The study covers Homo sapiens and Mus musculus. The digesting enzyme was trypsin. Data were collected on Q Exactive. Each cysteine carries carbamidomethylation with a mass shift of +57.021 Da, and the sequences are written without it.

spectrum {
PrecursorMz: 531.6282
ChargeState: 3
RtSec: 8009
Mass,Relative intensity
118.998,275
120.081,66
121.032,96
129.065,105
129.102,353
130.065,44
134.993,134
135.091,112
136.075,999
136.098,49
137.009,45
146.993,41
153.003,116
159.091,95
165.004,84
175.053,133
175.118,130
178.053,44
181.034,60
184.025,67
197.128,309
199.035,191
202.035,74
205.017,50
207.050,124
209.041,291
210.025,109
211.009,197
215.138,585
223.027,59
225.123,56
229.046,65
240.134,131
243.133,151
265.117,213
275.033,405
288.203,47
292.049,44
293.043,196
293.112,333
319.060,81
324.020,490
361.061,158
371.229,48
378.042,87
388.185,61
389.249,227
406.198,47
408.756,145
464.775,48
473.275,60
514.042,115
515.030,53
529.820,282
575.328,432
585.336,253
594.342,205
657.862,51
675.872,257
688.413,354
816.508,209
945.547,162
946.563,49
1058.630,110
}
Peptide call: EIYELEKLWTLR, almost certain, 99%
Mods: none; Formula: C75H117N17O21; Theoretical neutral mass: 1591.8610 Da; Mass error: +1.1 ppm; Share of listed intensity explained: 51%; Bonds covered: 10 of 11; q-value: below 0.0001; From protein: Mitochondrial assembly of ribosomal large subunit protein 1 (MALSU1, Q96EH3); Position in protein: 186-197; Protein's organism: Homo sapiens; Precursor neutral mass: 1591.863 Da
Identified fragments: {"y1": 175.118, "y2": 288.203, "y3": 389.249, "y4": 575.328, "y5": 688.413, "y6": 816.508, "y6²⁺": 408.756, "y7": 945.547, "y7²⁺": 473.275, "y8": 1058.630, "y8²⁺": 529.820, "y9²⁺": 594.342, "y10²⁺": 675.872, "b2": 243.133, "b3": 406.198, "y9-H2O²⁺": 585.336, "b2-H2O": 225.123, "b3-H2O": 388.185, "a2": 215.138, "int. YE-CO": 265.117, "int. YE": 293.112, "int. LEK": 371.229, "immonium Y": 136.075, "immonium W": 159.091}